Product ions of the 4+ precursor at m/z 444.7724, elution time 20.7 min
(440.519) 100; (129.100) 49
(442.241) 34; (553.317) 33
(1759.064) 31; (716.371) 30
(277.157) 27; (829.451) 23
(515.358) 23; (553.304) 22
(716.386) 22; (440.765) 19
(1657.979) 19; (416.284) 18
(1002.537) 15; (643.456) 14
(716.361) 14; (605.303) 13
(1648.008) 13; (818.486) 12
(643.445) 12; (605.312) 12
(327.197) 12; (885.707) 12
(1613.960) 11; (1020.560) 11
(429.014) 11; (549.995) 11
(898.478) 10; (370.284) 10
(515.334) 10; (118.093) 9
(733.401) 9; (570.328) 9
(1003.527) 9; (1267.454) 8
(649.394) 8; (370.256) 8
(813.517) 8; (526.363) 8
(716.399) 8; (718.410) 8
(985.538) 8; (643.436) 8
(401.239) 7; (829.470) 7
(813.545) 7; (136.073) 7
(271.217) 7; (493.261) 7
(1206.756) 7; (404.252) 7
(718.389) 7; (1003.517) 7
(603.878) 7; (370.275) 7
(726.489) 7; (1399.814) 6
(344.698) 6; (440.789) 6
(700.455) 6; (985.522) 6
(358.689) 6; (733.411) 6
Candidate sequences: {"KGRLDYLSSLKVKGLV": 0.90}
Modifications: none
Elemental formula: C81H142N22O22
Calculated monoisotopic mass: 1775.0669 Da
Error: -3.6 ppm
Backbone bonds with an ion: 7 of 15
Precursor neutral mass: 1775.060 Da
Peak labels:
- 440.52: precursor-NH3++++
- 442.24: int GRLD
- 716.37: b6-NH3+
- 277.16: b5-NH3++
- 829.45: b7-NH3+
- 515.36: y5+
- 553.30: b5-NH3+
- 416.28: y4+
- 1002.54: b9-H2O+
- 1648.01: y15+
- 643.45: y6+
- 1020.56: b9+
- 550.00: y15+++
- 733.40: b6+
- 570.33: b5+
- 370.26: y7-NH3++
- 401.24: int LSSL
- 136.07: imm. Y
- 1206.76: y11+
- 1003.52: b9-NH3+
- 603.88: y11++
- 358.69: b6-NH3++

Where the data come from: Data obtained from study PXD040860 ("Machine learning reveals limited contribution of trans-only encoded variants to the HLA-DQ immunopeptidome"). Organism(s): Homo sapiens. Experimental condition: run type: fraction series; material: HLA-homozygous B lymphoblastoid cells; medium: RPMI with 15% fetal bovine serum and sodium pyruvate; extract: HLA-DQ-bound peptides (SPVL3 antibody affinity eluate); fraction: RP-HPLC fraction 22. Take into account that no protease digestion was applied to these peptides. The instrument used was TripleTOF 5600.